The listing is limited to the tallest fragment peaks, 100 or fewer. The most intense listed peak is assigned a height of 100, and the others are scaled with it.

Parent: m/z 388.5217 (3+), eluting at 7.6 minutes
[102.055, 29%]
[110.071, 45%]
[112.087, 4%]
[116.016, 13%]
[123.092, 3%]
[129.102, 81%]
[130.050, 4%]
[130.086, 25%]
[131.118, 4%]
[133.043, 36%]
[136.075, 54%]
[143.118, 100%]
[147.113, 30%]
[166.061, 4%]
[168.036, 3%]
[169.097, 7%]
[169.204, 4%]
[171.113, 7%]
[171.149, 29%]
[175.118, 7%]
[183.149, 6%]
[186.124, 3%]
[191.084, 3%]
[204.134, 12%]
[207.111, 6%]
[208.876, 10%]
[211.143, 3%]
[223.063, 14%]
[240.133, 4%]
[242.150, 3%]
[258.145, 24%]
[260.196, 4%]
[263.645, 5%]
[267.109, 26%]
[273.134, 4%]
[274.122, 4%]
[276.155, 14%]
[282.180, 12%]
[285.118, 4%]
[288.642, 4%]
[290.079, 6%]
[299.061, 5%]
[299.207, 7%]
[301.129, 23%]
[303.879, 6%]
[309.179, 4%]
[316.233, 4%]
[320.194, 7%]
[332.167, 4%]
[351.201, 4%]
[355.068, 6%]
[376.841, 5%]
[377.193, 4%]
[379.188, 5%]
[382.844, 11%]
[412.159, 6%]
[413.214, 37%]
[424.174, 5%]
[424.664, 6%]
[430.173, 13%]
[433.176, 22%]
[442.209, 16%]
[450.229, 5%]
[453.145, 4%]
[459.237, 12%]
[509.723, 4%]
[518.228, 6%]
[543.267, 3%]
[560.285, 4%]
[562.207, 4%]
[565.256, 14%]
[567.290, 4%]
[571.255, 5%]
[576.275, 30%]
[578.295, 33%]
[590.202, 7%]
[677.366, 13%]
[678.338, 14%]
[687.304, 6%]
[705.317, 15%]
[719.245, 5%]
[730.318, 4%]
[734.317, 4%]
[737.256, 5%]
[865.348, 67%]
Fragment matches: 147.11 y1 +K | 276.16 y2 +E | 413.21 y3 +H | 207.11 y3++ | 576.28 y4 +Y | 288.64 y4++ | 705.32 y5 +E | 865.35 y6 +C[+57.0215] | 433.18 y6++ | 518.23 y8++ +GI | 186.12 b2 +KG | 299.21 b3 +I | 459.24 b4 +C[+57.0215] | 129.10 y1-H2O | 130.09 y1-NH3 | 258.15 y2-H2O | 687.30 y5-H2O | 424.17 y6-H2O++ | 424.66 y6-NH3++ | 169.10 b2-NH3 | 282.18 b3-NH3 | 442.21 b4-NH3 | 571.26 b5-NH3 | 734.32 b6-NH3 | 382.84 prec-NH3+++ | 143.12 GI-CO internal | 171.11 GI internal | 267.11 HE internal | 273.13 YH-CO internal | 274.12 IC[+57.0215] internal | 290.08 C[+57.0215]E internal | 301.13 YH internal | 412.16 EYH-H2O internal | 430.17 EYH internal | 453.15 C[+57.0215]EY internal | 590.20 C[+57.0215]EYH internal | 102.06 immonium E | 110.07 immonium H | 133.04 immonium C(cam) | 136.08 immonium Y
Sequence: KGIC[+57.0215]EYHEK
Match confidence: 99%
Molecular formula: C50H78N14O16S; Error: -0.7 ppm; Matched intensity: 73%; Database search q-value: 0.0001; Source protein: Protein SGT1 homolog (SUGT1, Q9Y2Z0); Residues the ladder does not order: none

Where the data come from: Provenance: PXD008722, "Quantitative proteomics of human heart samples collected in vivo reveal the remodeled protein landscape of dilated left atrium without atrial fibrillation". Material from Homo sapiens was analysed. The sample: material: right atrium biopsy; clinical group: mitral valve regurgitation; fraction: 12. The digest was prepared with trypsin. Instrument: Q Exactive; fragmentation: HCD.